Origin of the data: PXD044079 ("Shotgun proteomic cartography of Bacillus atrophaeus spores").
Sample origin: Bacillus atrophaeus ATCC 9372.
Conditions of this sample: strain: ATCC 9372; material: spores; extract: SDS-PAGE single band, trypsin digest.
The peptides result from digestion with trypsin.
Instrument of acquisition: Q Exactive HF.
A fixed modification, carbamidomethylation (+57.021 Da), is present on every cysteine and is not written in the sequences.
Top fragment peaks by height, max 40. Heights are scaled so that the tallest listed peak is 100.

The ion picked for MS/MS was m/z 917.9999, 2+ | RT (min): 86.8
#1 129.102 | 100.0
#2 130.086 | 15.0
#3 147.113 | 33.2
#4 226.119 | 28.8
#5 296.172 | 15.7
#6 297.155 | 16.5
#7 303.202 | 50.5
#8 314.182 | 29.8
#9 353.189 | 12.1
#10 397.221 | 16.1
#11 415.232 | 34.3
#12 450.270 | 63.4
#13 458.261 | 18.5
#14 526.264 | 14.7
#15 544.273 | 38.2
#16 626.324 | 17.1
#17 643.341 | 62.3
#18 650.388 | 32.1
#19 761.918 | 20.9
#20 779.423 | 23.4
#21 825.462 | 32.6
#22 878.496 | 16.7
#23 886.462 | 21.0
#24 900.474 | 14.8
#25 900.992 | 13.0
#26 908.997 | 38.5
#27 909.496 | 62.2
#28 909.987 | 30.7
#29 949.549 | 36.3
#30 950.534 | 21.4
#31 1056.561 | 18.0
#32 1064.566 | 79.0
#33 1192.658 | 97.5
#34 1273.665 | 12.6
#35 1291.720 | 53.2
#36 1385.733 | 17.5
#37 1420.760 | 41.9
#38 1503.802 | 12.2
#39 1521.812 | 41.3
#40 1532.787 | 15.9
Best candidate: ANKTEVKDAVESIFGVK, 0.99
PTMs: none
Chemical formula: C81H135N21O27
Monoisotopic mass: 1833.9836 Da
Precursor error: +0.9 ppm
Protein match: Large ribosomal subunit protein uL23 (rplW, A0ABM5M3R8)
Organism: Bacillus atrophaeus
Measured neutral mass: 1833.985 Da
Order taken from the database: A1-N2, S12-I13, G15-V16
Interpreted peaks: 147.113 y(1) +K, 303.202 y(3) +GV, 450.270 y(4) +F, 650.388 y(6) +SI, 779.423 y(7) +E, 878.496 y(8) +V, 949.549 y(9) +A, 1064.566 y(10) +D, 1192.658 y(11) +K, 1291.720 y(12) +V, 1420.760 y(13) +E, 1521.812 y(14) +T, 825.462 y(15)^2 +K, 314.182 b(3) +ANK, 415.232 b(4) +T, 544.273 b(5) +E, 643.341 b(6) +V, 886.462 b(8) +KD, 1056.561 b(10) +AV, 1385.733 b(13) +ESI, 1532.787 b(14) +F, 129.102 y(1)-H2O, 130.086 y(1)-NH3, 1503.802 y(14)-H2O, 296.172 b(3)-H2O, 297.155 b(3)-NH3, 397.221 b(4)-H2O, 526.264 b(5)-H2O, 626.324 b(6)-NH3, 908.997 precursor-H2O^2, 909.496 precursor-NH3^2, 458.261 int KTEV